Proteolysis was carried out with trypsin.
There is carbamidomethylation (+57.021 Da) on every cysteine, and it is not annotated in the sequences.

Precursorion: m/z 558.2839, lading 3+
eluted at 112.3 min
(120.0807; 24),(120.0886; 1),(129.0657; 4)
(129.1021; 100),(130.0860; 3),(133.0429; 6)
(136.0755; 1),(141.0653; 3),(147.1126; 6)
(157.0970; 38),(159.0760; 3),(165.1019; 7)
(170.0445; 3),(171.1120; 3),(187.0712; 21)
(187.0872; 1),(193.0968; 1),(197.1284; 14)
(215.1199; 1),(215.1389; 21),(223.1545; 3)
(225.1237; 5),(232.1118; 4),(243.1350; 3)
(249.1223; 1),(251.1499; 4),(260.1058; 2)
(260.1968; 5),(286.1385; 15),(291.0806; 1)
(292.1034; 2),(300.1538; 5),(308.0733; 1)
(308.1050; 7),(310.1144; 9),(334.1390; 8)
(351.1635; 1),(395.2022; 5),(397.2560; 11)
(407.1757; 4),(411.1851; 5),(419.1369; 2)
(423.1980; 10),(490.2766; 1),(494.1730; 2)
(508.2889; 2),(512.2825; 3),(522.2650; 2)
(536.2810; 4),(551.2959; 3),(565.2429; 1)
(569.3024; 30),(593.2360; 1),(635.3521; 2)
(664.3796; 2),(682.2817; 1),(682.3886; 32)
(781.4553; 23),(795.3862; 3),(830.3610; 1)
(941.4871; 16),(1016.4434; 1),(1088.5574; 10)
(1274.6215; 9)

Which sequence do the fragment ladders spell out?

The neutral mass is 1671.830 Da for the 3+ precursor at m/z 558.2839.

The y series goes from the C-terminus, and its starting value is water plus a proton (19.018):
y1 147.1126: +128.0948 = K
y2 260.1968: +113.0842 = L/I
y3 397.2560: +137.0592 = H
y4 512.2825: +115.0265 = D
y5 569.3024: +57.0199 = G
y6 682.3886: +113.0862 = L/I
y7 781.4553: +99.0667 = V
y8 941.4871: +160.0318 = C(+57.02)
y9 1088.5574: +147.0703 = F
y 1274.6215: +186.0641 = a mass that would fit W, or A + D, or E + G
From the end of the y ladder to the whole peptide (MH+): 398.22 = an unassigned stretch

The b ladder begins at 1.007 (a proton) and is read from the N-terminus:
b 157.0970: +156.0897 = a mass that would fit R, or G + V
b 286.1385: +129.0415 = E

Between the cleavages of b 286.1385 and y 1274.6215, by the precursor mass: 113.08 = L/I

Result: {156.0897}EL{186.0641}FCVLGDHLK, incomplete where a mass is shown. Any L could be I.

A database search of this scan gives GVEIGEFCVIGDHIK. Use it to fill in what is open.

156.0897: GV, 156.090 by calculation
186.0641: GE, 186.064 by calculation
Calculated mass 1671.829 Da; observed 1671.830 Da.

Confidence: 99%
Marked peaks: F immonium 120.0807 | a2 129.1021 | y1-NH3 130.0860 | C(cam) immonium 133.0429 | y1 147.1126 | b2 157.0970 | GE-CO internal 159.0760 | IG internal 171.1120 | GE internal 187.0712 | EI-CO internal 215.1389 | HI-CO internal 223.1545 | EI-H2O internal 225.1237 | CV-CO internal 232.1118 | EI internal 243.1350 | HI internal 251.1499 | CV internal 260.1058 | y2 260.1968 | b3 286.1385 | EIG internal 300.1538 | FC internal 308.1050 | GDH internal 310.1144 | GEF internal 334.1390 | y3 397.2560 | FCV internal 407.1757 | IGDH internal 423.1980 | GEFC internal 494.1730 | y4 512.2825 | y5-H2O 551.2959 | y5 569.3024 | y6-H2O 664.3796 | y6 682.3886 | y7 781.4553 | y8 941.4871 | y9 1088.5574 | y11 1274.6215